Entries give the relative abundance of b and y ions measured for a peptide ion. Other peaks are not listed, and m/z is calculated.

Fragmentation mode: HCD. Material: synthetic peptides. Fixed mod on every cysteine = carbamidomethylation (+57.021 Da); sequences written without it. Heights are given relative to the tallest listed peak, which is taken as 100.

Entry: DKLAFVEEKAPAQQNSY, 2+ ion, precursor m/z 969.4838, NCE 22
244.129[9] [b2];
357.213[16] [b3];
428.250[28] [b4];
511.215[11] [y4];
575.319[19] [b5];
674.387[34] [b6];
778.409[31] [b14++];
803.430[21] [b7];
807.363[100] [y7];
835.431[53] [b15++];
878.400[31] [y8];
878.947[64] [b16++];
932.472[18] [b8];
1060.567[19] [b9];
1131.604[56] [b10];
1135.538[18] [y10];
1264.580[17] [y11];
1299.694[15] [b12]

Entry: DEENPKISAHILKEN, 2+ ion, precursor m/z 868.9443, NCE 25
245.077[10] [b2];
374.119[5] [b3];
390.198[30] [y3];
503.282[20] [y4];
561.265[15] [b10++];
616.366[10] [y5];
617.807[25] [b11++];
625.367[15] [y11++];
674.349[30] [b12++];
682.388[10] [y12++];
738.396[55] [b13++];
746.910[15] [y13++];
753.425[10] [y6];
802.918[100] [b14++];
811.431[30] [y14++];
826.394[20] [b7];
911.495[15] [y8];
1024.579[10] [y9];
1121.522[10] [b10];
1234.606[15] [b11];
1249.726[15] [y11];
1347.690[15] [b12]

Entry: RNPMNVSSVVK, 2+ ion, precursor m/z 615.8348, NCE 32
147.113[94] [y1];
246.181[82] [y2];
271.151[12] [b2];
307.147[18] [b5++];
345.250[12] [y3];
356.682[47] [b6++];
400.198[12] [b7++];
432.282[12] [y4];
499.245[12] [b4];
519.314[12] [y5];
613.287[53] [b5];
712.356[24] [b6];
799.388[12] [b7];
886.420[76] [b8];
960.518[6] [y9];
985.488[100] [b9];
1074.561[6] [y10];
1084.557[53] [b10]

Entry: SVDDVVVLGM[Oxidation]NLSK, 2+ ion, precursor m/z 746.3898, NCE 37
147.113[10] [y1];
187.108[100] [b2];
234.145[29] [y2];
302.135[50] [b3];
347.229[15] [y3];
417.162[79] [b4];
461.272[29] [y4];
516.230[29] [b5];
608.307[9] [y5];
615.298[12] [b6];
665.329[53] [y6];
778.413[39] [y7];
877.481[33] [y8];
976.550[24] [y9];
1075.618[2] [y10];
1305.672[2] [y12]